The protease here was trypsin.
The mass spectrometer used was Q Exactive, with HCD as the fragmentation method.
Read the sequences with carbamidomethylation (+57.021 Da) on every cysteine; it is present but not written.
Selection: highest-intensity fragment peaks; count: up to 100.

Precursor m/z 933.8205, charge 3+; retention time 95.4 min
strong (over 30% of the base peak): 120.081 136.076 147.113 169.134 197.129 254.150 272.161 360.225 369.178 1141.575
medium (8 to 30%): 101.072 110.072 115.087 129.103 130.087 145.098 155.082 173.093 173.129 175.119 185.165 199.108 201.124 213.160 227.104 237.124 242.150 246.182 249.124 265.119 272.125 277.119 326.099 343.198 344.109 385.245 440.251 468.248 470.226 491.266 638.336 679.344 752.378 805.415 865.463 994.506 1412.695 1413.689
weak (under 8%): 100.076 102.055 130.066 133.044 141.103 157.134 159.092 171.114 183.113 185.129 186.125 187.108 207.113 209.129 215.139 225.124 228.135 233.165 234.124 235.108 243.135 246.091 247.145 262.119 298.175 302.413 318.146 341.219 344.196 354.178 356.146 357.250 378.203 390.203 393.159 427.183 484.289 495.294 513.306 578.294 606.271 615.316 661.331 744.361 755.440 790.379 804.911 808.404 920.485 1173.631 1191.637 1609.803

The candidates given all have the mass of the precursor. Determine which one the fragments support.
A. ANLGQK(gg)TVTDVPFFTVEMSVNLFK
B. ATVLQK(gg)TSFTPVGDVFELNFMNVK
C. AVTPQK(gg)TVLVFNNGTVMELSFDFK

It is B, ATVLQK(gg)TSFTPVGDVFELNFMNVK.

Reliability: very strong
Peak labels: 254.150 b3-H2O, 369.178 internal PVGD, 120.081 imm. F, 169.134 internal PV-CO, 272.161 b3, 360.225 y3, 1141.575 y9, 147.113 y1, 197.129 internal PV, 752.378 y6, 865.463 y7, 173.093 b2, 994.506 y8, 491.266 y4, 130.087 y1-NH3, 129.103 y1-H2O, 385.245 b4, 638.336 y5, 246.182 y2, 155.082 b2-H2O, 185.165 internal VL-CO, 277.119 internal FE, 242.150 internal LQ, 199.108 internal TP, 249.124 internal FT, 468.248 internal PVGDV, 805.415 y14++ isotope, 145.098 a2, 1413.689 y12 isotope, 1412.695 y12, 201.124 internal TV, 173.129 internal TV-CO, 343.198 y3-NH3, 101.072 imm. Q, 272.125 internal VGD, 213.160 internal VL, 171.114 internal TP-CO, 215.139 internal EL-CO, 357.250 a4, 228.135 internal LN, 393.159 internal NFM, 804.911 y14++, 298.175 internal TPV, 246.091 internal MN, 102.055 imm. E, 513.306 b5, 495.294 b5-H2O, 262.119 internal NF, 1191.637 b10, 484.289 internal LQK(gg), 755.440 b6, 578.294 internal K(gg)TSF, 235.108 internal SF, 234.124 internal NF-CO, 341.219 internal VLQ, 225.124 internal EL-H2O, 207.113 internal SF-CO, 247.145 internal VF, 243.135 internal EL, 183.113 internal TV-H2O, 615.316 internal PVGDVF, 1173.631 b10-H2O, 344.196 internal K(gg)T, 390.203 internal FEL